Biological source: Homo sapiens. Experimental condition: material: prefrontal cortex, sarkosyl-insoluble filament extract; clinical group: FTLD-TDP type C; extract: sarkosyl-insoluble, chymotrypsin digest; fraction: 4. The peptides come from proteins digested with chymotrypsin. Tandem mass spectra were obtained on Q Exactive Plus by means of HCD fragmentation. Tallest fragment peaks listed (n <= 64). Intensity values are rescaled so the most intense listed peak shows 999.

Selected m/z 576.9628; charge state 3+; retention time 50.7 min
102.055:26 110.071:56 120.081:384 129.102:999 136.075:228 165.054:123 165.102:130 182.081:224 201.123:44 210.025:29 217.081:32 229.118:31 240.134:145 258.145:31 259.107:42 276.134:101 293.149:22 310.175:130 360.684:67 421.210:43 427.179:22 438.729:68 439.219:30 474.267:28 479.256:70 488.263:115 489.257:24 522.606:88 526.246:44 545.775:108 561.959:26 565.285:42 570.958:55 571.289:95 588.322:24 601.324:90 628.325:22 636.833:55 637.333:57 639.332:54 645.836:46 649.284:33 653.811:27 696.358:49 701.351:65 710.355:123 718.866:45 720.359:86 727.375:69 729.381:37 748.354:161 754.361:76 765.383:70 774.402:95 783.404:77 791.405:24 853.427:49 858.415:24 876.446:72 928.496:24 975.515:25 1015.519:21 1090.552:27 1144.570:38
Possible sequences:
- FQGRC(cam)VKVDLSEKY (99%)
Mods: carbamidomethylation on C5 | Formula: C76H121N21O23S | Error: +0.0 ppm | Intensity explained: 61% | Bonds covered: 12 of 13 | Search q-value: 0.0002 | Organism: Homo sapiens | Observed mass: 1727.867 Da | Order not shown by the fragments: G3-R4
Ion assignments: 182.081 y1, 310.175 y2, 439.219 y3, 526.246 y4, 639.332 y5, 754.361 y6, 853.427 y7, 727.375 y12^2+, 791.405 y13^2+, 276.134 b2, 489.257 b4, 649.284 b5, 748.354 b6, 876.446 b7, 438.729 b7^2+, 975.515 b8, 488.263 b8^2+, 1090.552 b9, 545.775 b9^2+, 645.836 b11^2+, 710.355 b12^2+, 774.402 b13^2+, 293.149 y2-17, 421.210 y3-18, 718.866 y12-17^2+, 259.107 b2-17, 479.256 b8-18^2+, 636.833 b11-18^2+, 701.351 b12-18^2+, 720.359 a6, 570.958 p-18^3+, 571.289 p-17^3+, 201.123 int(LS), 217.081 int(SE), 229.118 int(DL), 240.134 int(EK-18), 258.145 int(EK), 102.055 imm. E, 120.081 imm. F, 136.075 imm. Y, 637.333 b11-18^2+ isotope